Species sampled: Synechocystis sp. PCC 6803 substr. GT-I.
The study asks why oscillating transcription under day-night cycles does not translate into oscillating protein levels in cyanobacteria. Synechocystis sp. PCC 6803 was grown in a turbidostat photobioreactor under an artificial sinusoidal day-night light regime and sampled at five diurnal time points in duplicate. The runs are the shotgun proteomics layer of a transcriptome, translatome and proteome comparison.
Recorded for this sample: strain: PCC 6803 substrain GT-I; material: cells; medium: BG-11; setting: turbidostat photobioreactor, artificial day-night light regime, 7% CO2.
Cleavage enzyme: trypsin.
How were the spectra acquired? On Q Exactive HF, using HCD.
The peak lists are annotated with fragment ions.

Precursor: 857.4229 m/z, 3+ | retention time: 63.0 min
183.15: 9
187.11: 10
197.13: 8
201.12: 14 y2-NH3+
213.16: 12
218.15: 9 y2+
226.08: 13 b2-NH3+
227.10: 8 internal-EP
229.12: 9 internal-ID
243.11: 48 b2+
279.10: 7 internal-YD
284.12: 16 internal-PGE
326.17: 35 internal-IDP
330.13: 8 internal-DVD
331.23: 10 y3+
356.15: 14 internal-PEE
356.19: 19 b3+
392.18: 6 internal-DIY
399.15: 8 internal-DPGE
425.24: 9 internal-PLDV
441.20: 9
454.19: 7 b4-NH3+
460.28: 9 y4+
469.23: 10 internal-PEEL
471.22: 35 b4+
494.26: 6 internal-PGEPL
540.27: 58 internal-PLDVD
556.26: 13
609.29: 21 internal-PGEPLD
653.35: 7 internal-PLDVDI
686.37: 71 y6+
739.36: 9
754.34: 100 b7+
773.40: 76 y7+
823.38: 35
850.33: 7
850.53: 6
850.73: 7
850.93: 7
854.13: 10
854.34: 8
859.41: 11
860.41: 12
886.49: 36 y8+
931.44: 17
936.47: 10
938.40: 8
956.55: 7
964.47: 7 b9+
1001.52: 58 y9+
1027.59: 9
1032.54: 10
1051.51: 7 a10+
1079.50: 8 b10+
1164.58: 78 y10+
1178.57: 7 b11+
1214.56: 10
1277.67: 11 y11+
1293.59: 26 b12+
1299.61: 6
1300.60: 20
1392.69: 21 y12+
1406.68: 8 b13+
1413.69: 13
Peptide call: NQIDPGEPLDVDIYDLSPEELAK (99%)
Modifications: none
Elemental formula: C113H176N26O42
Calculated monoisotopic mass: 2569.2435 Da
Mass error: +1.3 ppm
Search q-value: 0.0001
Protein's organism: Synechocystis sp.
Neutral mass: 2569.247 Da
Stretches of unproven order: N1-Q2, P5-E7, P8-L9, P18-E19, A22-K23